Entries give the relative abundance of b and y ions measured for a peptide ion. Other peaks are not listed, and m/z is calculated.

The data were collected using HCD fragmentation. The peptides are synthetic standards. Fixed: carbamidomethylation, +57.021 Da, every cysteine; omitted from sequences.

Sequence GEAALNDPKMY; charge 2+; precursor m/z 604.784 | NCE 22
182.081,40.4 y1
187.071,49.7 b2
258.108,60.4 b3
313.122,23.1 y2
329.146,50.1 b4
440.715,9.4 y7 2+
441.217,6.9 y3
442.230,34.7 b5
448.727,1.3 b9 2+
511.752,31.5 y9 2+
514.247,7.1 b10 2+
538.269,89.4 y4
556.273,7.7 b6
576.274,1.2 y10 2+
653.296,29.5 y5
671.299,23.3 b7
767.339,100.0 y6
768.352,21.6 b8
880.423,79.1 y7
896.447,17.0 b9
951.460,47.9 y8
1022.498,39.3 y9
1027.488,33.6 b10

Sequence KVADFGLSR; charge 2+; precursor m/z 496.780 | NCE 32
175.119,5.6 y1
228.171,5.3 b2
262.151,1.8 y2
290.166,0.5 y5 2+
299.208,2.0 b3
375.235,1.1 y3
383.198,0.4 y7 2+
414.235,4.4 b4
432.257,8.7 y4
561.303,1.6 b5
579.325,40.3 y5
618.325,0.4 b6
694.352,18.4 y6
731.409,0.6 b7
765.389,100.0 y7
818.441,0.5 b8
864.457,48.9 y8

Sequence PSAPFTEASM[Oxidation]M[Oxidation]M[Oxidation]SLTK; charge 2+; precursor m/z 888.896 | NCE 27
147.113,5.7 y1
185.092,8.9 b2
248.160,12.0 y2
256.129,29.7 b3
353.182,4.2 b4
361.245,3.7 y3
448.277,5.9 y4
500.250,8.2 b5
595.312,3.5 y5
601.298,6.8 b6
639.275,3.3 y11 2+
712.809,2.4 y12 2+
730.341,10.9 b7
742.347,5.1 y6
761.335,100.0 y13 2+
796.854,34.5 y14 2+
801.378,8.6 b8
840.370,3.8 y15 2+
888.410,16.3 b9
889.383,71.1 y7
976.415,19.6 y8
1035.445,0.7 b10
1047.452,22.5 y9
1176.495,15.5 y10
1277.542,20.9 y11
1424.611,6.2 y12
1521.663,30.6 y13
1529.632,1.6 b14
1592.700,2.9 y14
1630.680,1.6 b15
1679.733,2.0 y15

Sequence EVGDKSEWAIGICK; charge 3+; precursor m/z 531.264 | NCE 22
147.113,4.5 y1
229.118,14.1 b2
295.670,32.2 y5 2+
307.143,5.0 y2
331.189,6.5 y6 2+
373.172,3.0 b7 2+
420.228,10.3 y3
424.228,12.6 y7 2+
466.211,3.2 b8 2+
477.249,100.0 y4
501.730,11.2 b9 2+
532.266,11.1 y9 2+
590.333,63.7 y5
661.370,25.2 y6
682.337,61.4 y12 2+
1002.453,6.0 b9

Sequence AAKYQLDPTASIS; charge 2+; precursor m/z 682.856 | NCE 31
106.050,4.2 y1
143.081,9.2 b2
219.134,41.4 y2
271.176,13.0 b3
306.166,6.3 y3
338.195,0.5 b6 2+
377.203,3.6 y4
395.708,10.0 b7 2+
434.240,23.5 b4
444.235,10.0 b8 2+
478.251,1.4 y5
494.759,19.3 b9 2+
530.277,10.6 b10 2+
562.298,28.1 b5
573.793,19.0 b11 2+
575.304,26.2 y6
630.335,3.9 b12 2+
675.382,43.3 b6
690.330,4.1 y7
790.409,100.0 b7
803.415,1.0 y8
887.462,2.0 b8
931.473,2.0 y9
988.510,12.0 b9
1059.547,19.3 b10
1146.579,44.2 b11
1222.631,1.5 y11

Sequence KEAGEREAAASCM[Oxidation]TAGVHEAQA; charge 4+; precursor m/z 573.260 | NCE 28
218.114,16.4 y2
471.736,13.8 b9 2+
503.554,36.8 b14 3+
507.254,39.5 b10 2+
550.770,78.4 b11 2+
555.252,33.7 y5
624.949,23.1 b18 3+
630.786,96.4 b12 2+
667.963,60.0 b19 3+
691.642,100.0 b20 3+
704.303,38.8 b13 2+
711.342,87.5 y7
734.328,61.5 b21 3+
745.822,25.9 y15 2+
754.827,31.2 b14 2+
782.379,40.4 y8
883.427,20.9 y9

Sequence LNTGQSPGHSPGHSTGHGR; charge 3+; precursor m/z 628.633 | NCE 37
228.134,29.5 b2
426.221,12.0 y4
453.220,8.8 y9 2+
496.736,9.0 y10 2+
527.268,10.3 y5
614.300,18.9 y6
642.303,52.9 y13 2+
685.819,27.1 y14 2+
778.359,23.0 y16 2+
828.883,21.9 y17 2+
885.904,10.0 y18 2+
905.434,100.0 y9
992.466,32.6 y10

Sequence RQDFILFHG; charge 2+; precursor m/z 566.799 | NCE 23
213.098,84.2 y2
285.167,1.6 b2
330.677,0.5 b5 2+
360.167,22.8 y3
387.219,5.3 b6 2+
400.194,12.9 b3
460.753,3.2 b7 2+
473.251,7.5 y4
529.283,84.9 b8 2+
547.262,3.4 b4
586.335,1.2 y5
660.346,15.1 b5
733.403,6.9 y6
773.430,37.7 b6
848.430,0.8 y7
920.499,100.0 b7
976.489,1.5 y8

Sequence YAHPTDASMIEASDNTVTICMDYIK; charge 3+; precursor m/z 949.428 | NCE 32
147.113,29.9 y1
260.197,18.2 y2
372.167,59.7 b3
423.260,26.1 y3
538.287,15.6 y4
608.769,12.0 b11 2+
669.328,22.6 y5
756.331,28.0 b7
829.358,100.0 y6
843.363,50.3 b8
852.862,14.1 b16 2+
936.940,15.0 y16 2+
942.442,43.5 y7
974.404,96.2 b9
1043.490,98.6 y8
1087.488,66.6 b10
1089.478,13.0 b20 2+
1142.558,42.7 y9
1216.530,32.1 b11
1243.606,18.1 y10
1287.567,36.2 b12
1357.649,14.4 y11
1559.708,16.4 y13

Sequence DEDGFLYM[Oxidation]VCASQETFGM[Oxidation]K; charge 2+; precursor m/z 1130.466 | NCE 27
245.077,8.2 b2
351.170,27.0 y3
417.125,8.3 b4
498.238,21.5 y4
564.194,31.7 b5
599.286,25.1 y5
677.278,16.8 b6
728.328,16.3 y6
792.331,9.3 y13 2+
840.341,19.9 b7
848.873,11.4 y14 2+
856.387,13.3 y7
943.419,38.9 y8
987.376,17.4 b8
1014.456,31.3 y9
1174.487,100.0 y10
1273.555,65.5 y11
1420.591,54.1 y12
1583.654,60.4 y13
1696.738,25.1 y14

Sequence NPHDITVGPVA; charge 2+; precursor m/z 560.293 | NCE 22
286.176,25.7 y3
343.198,53.5 y4
417.709,11.8 b8 2+
442.266,10.5 y5
466.235,79.1 b9 2+
515.769,100.0 b10 2+
543.314,8.9 y6
577.273,11.0 b5
678.321,16.2 b6
777.389,61.0 b7
834.410,80.3 b8

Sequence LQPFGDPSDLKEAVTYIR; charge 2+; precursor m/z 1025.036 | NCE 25
175.119,1.4 y1
242.150,6.7 b2
288.203,0.4 y2
451.266,0.4 y3
552.314,1.7 y4
651.382,0.5 y5
658.320,4.6 b6
696.380,5.2 y12 2+
722.420,1.4 y6
782.404,1.7 y14 2+
851.462,1.7 y7
904.465,100.0 y16 2+
957.431,1.8 b9
968.494,2.9 y17 2+
979.557,0.7 y8
1070.515,0.5 b10
1092.641,4.0 y9
1391.753,18.7 y12
1497.758,0.7 b14
1506.780,1.4 y13
1563.801,2.8 y14
1807.922,6.5 y16

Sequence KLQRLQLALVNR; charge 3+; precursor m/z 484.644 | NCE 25
175.119,3.9 y1
242.186,3.5 b2
251.161,1.5 y4 2+
286.679,1.3 y5 2+
289.162,1.6 y2
370.245,1.2 b3
384.248,6.0 b6 2+
388.230,9.2 y3
440.790,9.9 b7 2+
476.309,12.9 b8 2+
501.314,16.4 y4
532.851,5.2 b9 2+
541.843,4.7 y9 2+
572.352,16.2 y5
582.385,3.2 b10 2+
605.873,58.9 y10 2+
639.406,3.0 b11 2+
662.415,100.0 y11 2+
685.436,7.0 y6
767.489,1.3 b6

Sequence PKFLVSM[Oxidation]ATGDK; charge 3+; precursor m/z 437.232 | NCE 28
147.113,37.8 y1
226.155,28.5 b2
262.140,5.9 y2
293.192,6.2 b5 2+
319.161,23.1 y3
319.644,11.0 y6 2+
363.160,32.6 y7 2+
373.223,8.4 b3
410.225,28.8 b7 2+
420.209,48.4 y4
486.307,20.0 b4
491.246,100.0 y5
585.376,13.3 b5
606.818,16.0 y11 2+
638.281,25.8 y6
725.313,45.8 y7
824.382,9.0 y8